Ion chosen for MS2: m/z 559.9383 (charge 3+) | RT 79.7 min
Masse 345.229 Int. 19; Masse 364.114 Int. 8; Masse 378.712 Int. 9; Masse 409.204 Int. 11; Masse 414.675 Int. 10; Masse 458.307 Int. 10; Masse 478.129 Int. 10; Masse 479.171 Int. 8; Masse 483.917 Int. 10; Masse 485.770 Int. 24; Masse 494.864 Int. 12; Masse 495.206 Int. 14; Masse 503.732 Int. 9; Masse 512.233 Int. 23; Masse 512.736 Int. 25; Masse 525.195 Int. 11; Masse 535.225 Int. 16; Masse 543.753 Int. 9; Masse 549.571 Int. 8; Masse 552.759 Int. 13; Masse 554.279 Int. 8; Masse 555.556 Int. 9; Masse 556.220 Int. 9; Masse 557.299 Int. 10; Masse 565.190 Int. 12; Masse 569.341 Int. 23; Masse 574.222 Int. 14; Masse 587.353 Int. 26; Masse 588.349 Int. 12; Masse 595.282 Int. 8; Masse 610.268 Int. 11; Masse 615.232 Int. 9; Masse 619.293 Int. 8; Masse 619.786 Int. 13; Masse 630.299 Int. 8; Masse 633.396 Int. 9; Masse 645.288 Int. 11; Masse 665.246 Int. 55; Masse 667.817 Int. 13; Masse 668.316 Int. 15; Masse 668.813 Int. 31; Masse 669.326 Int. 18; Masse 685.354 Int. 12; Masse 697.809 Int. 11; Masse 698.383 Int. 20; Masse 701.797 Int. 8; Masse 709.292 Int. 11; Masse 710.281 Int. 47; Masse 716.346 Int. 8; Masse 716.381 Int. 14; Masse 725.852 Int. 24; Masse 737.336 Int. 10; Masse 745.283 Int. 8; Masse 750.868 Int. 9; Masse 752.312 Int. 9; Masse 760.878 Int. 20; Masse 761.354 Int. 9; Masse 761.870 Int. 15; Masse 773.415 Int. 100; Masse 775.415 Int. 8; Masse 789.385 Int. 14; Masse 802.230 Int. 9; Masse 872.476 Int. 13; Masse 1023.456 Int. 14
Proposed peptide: TGAIVDVPVGEELLGR with an iron(III) ion in place of three protons (+52.911 Da) (unlocalised)
Est. probability: 0.40
Precursor neutral mass: 1676.793 Da
Identified fragments: 345.229 y3 | 458.307 y4 | 512.233 internal-PVGEE | 569.341 y5-H2O | 587.353 y5 | 610.268 y11-NH3^2+ | 668.316 y12^2+ | 698.383 y6-H2O | 716.346 y13-NH3^2+ | 716.381 y6 | 773.415 y7 | 872.476 y8

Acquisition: Taxon: Homo sapiens. Experimental condition: material: cerebral cortex; clinical group: chronic traumatic encephalopathy; extract: sarkosyl-insoluble fraction. The digesting enzyme was trypsin. For these measurements the instrument was timsTOF Pro.